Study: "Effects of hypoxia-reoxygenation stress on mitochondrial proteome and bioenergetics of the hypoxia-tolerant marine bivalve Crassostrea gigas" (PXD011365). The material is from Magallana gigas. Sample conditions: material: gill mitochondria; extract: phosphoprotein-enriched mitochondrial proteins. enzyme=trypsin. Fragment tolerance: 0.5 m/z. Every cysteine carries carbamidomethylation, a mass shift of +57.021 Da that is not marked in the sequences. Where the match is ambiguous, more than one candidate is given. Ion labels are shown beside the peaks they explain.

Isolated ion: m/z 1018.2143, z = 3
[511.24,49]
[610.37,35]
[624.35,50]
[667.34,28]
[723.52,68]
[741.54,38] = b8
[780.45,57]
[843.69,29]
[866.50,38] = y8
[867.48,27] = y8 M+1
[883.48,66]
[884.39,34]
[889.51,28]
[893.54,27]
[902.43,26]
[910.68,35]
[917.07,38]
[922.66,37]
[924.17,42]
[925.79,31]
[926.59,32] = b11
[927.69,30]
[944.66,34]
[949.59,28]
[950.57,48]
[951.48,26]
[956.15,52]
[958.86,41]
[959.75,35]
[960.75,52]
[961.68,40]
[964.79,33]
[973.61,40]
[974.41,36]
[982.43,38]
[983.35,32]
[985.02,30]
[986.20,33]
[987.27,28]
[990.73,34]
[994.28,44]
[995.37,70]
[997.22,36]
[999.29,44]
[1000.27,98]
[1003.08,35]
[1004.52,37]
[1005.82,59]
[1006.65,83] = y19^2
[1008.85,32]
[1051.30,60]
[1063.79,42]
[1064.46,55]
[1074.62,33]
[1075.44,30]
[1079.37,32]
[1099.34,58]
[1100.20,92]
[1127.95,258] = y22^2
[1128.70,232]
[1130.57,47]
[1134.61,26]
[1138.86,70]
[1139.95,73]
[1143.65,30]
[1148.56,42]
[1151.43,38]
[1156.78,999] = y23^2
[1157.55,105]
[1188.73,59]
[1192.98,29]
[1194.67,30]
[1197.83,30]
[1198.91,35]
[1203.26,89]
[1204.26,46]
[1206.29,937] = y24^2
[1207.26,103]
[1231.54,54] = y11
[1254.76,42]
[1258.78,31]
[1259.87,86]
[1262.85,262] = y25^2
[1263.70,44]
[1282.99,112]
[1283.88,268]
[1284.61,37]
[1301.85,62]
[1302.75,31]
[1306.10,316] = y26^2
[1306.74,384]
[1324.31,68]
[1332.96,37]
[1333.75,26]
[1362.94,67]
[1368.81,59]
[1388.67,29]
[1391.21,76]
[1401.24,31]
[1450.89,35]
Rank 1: TGLGLSIVGGADTLLGAIIVHEVYEEGAAAR [0.99]
Calculated mass: 3051.6241 Da | Precursor error: -1.0 ppm | Intensity explained: 39% | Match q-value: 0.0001 | Measured neutral mass: 3051.621 Da | Order not fixed by the main ion series: T1-L5, G10-A11, T13-V20, H21-V23, Y24-R31